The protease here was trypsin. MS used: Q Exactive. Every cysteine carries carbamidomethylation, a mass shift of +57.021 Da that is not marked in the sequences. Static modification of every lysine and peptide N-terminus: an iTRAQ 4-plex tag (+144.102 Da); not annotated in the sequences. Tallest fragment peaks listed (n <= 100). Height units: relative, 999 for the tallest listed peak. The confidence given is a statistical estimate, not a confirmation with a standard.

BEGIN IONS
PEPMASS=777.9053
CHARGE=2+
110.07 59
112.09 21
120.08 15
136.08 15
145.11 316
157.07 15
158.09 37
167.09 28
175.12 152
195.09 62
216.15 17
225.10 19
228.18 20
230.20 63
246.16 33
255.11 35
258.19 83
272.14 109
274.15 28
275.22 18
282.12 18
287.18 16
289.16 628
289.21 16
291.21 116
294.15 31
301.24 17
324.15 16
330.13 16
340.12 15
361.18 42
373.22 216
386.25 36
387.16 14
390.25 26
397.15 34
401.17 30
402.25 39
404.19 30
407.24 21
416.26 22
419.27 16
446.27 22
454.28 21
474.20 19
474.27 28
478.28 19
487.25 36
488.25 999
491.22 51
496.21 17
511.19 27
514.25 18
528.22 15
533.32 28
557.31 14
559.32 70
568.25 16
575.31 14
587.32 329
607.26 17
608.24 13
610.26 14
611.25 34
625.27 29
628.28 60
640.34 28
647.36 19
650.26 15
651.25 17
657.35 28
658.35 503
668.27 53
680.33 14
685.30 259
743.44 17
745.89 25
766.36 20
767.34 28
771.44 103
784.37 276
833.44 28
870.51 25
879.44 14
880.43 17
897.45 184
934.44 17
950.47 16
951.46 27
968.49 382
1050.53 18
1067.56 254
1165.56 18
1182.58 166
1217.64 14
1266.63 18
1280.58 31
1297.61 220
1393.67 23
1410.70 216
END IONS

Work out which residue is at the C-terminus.
That is arginine (R).

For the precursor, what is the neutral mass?
A neutral mass of 1553.796 Da follows from (m/z − 1.00728) × 2.

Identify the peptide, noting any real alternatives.
IDDVAIVGHSDNR (99%)

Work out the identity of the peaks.
  175.12 y1
  289.16 y2
  404.19 y3
  491.22 y4
  628.28 y5
  685.30 y6
  784.37 y7
  897.45 y8
  968.49 y9
  1067.56 y10
  1182.58 y11
  1297.61 y12
  258.19 b1
  373.22 b2
  488.25 b3
  587.32 b4
  658.35 b5
  771.44 b6
  870.51 b7
  1266.63 b11
  158.09 y1-NH3
  272.14 y2-NH3
  387.16 y3-NH3
  474.20 y4-NH3
  611.25 y5-NH3
  668.27 y6-NH3
  766.36 y7-H2O
  767.34 y7-NH3
  879.44 y8-H2O
  880.43 y8-NH3
  950.47 y9-H2O
  951.46 y9-NH3
  1050.53 y10-NH3
  1165.56 y11-NH3
  1280.58 y12-NH3
  640.34 b5-H2O
  230.20 a1
  559.32 a4
  743.44 a6
  167.09 int. GH-CO
  195.09 int. GH
  225.10 int. HS
  282.12 int. GHS
  294.15 int. VGH
  330.13 int. DDV
  340.12 int. HSD
  397.15 int. GHSD
  401.17 int. DDVA
  407.24 int. IVGH
  110.07 H immonium
  112.09 R-NH3 immonium
  145.11 intact tag

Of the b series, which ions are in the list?
b1, b2, b3, b4, b5, b6, b7 and b11.

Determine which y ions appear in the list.
y1, y2, y3, y4, y5, y6, y7, y8, y9, y10, y11 and y12.

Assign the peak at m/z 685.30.
Assignment for m/z 685.30: y6, i.e. the last 6 residues (GHSDNR), charge 1+.